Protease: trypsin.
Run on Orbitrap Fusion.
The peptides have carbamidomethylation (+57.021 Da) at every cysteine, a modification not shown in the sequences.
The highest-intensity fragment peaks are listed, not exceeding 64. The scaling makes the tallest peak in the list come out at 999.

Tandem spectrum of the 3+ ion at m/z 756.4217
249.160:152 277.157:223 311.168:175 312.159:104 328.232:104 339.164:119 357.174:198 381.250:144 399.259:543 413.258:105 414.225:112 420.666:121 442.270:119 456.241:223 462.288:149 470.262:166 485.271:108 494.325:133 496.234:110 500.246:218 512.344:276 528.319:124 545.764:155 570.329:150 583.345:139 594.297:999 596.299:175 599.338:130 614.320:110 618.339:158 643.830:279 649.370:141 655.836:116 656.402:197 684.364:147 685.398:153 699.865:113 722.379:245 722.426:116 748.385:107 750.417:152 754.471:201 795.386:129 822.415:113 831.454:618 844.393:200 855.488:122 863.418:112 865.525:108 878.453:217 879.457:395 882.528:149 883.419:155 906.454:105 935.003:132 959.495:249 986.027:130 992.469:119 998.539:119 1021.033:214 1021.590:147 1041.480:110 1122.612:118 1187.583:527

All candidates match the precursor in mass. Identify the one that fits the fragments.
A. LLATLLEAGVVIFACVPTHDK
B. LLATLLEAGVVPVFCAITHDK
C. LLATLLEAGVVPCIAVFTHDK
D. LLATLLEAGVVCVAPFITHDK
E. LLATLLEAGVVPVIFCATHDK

Option B, LLATLLEAGVVPVFCAITHDK.

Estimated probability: 99%
Peaks accounted for: 357.174: internal EAGV, 381.250: b4-H2O+, 399.259: b4+, 494.325: b5-H2O+, 496.234: y8++, 500.246: y4+, 512.344: b5+, 545.764: y9++, 594.297: y10++, 596.299: y5-NH3+, 643.830: y11++, 684.364: y6+, 748.385: y14-H2O++, 750.417: parent-H2O+++, 754.471: b7+, 844.393: y7+, 878.453: y16++, 882.528: b9+, 935.003: y17++, 1021.033: y19++, 1187.583: y10+